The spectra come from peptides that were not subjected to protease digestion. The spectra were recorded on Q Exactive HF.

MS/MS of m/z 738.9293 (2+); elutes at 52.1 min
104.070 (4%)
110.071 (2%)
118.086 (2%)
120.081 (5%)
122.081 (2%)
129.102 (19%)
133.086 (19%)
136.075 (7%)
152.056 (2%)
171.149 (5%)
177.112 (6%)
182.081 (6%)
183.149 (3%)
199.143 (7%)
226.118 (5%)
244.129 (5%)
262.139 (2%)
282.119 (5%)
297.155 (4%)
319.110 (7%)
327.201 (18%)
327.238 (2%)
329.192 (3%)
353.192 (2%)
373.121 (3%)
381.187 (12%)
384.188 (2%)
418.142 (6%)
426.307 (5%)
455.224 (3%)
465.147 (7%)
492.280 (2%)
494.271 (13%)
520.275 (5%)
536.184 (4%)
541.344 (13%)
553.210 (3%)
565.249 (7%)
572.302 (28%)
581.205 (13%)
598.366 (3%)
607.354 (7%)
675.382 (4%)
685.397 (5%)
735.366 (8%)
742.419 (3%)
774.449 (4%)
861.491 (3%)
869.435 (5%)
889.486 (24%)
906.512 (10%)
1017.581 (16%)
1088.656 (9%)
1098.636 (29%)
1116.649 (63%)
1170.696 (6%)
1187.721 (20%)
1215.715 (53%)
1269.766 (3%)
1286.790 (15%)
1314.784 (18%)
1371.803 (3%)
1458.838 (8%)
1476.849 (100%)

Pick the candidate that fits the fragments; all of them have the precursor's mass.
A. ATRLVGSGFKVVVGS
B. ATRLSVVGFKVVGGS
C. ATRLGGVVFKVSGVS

Choose A, ATRLVGSGFKVVVGS. b and y ion matches: 12 for A, 3 for B and 4 for C.

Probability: 99%
Interpreted peaks:
1476.849: prec
1116.649: b11
1215.715: b12
1098.636: b11-H2O
889.486: b9
1187.721: a12
1314.784: b13
1017.581: b10
1286.790: a13
541.344: b5
1088.656: a11
685.397: b7
426.307: internal KVVV
244.129: y3-H2O
120.081: F immonium
774.449: y8-H2O
742.419: b8
861.491: a9
598.366: b6
329.192: b3
1371.803: b14
262.139: y3
327.238: internal KVV